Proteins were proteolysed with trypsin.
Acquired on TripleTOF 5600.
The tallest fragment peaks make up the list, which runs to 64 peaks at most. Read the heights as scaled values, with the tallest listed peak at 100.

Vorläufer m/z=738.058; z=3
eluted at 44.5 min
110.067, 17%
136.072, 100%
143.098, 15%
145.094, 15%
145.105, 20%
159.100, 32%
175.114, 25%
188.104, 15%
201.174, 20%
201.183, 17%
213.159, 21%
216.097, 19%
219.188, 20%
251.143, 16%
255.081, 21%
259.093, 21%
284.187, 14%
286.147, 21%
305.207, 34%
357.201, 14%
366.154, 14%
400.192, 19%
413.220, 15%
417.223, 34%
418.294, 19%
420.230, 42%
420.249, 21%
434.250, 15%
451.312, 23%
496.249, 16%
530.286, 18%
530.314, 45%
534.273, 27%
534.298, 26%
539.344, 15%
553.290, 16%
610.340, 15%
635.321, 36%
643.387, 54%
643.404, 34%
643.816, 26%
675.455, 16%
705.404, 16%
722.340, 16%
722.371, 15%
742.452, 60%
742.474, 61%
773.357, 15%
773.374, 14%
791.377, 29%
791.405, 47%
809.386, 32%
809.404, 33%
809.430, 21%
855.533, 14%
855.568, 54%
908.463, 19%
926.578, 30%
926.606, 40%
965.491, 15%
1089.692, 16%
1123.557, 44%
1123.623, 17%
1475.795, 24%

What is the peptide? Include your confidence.
[+304.2054]-DNTSSVTNYALVILNQR
Estimated probability: 0.99
Alternatives: -

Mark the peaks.
mz,ion
286.147,y2-NH3
400.192,y3-NH3
417.223,y3
530.314,y4
534.273,b2
635.321,b3
643.387,y5
722.371,b4
742.452,y6
791.377,b5-H2O
809.386,b5
855.533,y7
908.463,b6
926.578,y8
1123.557,b8

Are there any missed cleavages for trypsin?
No, none.